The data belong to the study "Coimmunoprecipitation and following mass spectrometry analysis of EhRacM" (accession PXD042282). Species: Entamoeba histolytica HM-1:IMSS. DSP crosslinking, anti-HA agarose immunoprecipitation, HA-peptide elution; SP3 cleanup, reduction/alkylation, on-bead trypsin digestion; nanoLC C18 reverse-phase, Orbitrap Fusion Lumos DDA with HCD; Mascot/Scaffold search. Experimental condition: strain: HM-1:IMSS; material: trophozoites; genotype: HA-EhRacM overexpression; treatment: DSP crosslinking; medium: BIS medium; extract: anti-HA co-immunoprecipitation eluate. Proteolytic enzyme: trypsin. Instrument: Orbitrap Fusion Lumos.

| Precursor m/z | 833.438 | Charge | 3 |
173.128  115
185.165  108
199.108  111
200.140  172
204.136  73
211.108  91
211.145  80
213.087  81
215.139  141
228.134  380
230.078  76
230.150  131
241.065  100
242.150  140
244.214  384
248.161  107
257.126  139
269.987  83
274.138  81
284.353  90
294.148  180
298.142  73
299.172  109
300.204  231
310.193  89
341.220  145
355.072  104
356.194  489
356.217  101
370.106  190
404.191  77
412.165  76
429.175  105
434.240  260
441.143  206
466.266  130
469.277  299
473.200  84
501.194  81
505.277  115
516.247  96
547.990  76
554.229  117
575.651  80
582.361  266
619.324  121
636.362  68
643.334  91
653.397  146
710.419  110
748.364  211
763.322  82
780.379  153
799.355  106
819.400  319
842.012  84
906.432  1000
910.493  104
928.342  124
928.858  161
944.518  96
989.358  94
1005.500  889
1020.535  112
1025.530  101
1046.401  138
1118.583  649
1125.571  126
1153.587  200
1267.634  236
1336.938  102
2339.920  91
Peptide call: VQQILAGEAN(+0.98)GANILVSAENAWTK
Assignment confidence: firm
Lower-ranked matches: -
Formula: C109H176N30O37 | Theoretical neutral mass: 2497.2813 Da | Backbone bonds with an ion: 19 of 23 | Protein match: Triosephosphate isomerase (TPI, O02611) | Protein positions: 54-77 | Observed mass: 2497.292 Da | Order not shown by the fragments: V1-Q2, E8-A9, G11-A12, T23-K24
Peak annotations: {"a2": 200.140, "b2-NH3": 211.108, "b2": 228.134, "y2-H2O": 230.150, "int(QI)": 242.150, "y2": 248.161, "int(QQ)": 257.126, "int(ANI)": 299.172, "int(NIL)": 341.220, "b3": 356.194, "y3": 434.240, "b4": 469.277, "y4": 505.277, "b5": 582.361, "y5": 619.324, "b6": 653.397, "b7": 710.419, "y6": 748.364, "y7": 819.400, "y8": 906.432, "b9": 910.493, "y9": 1005.500, "b10": 1025.530, "y10": 1118.583, "b12": 1153.587, "b13": 1267.634}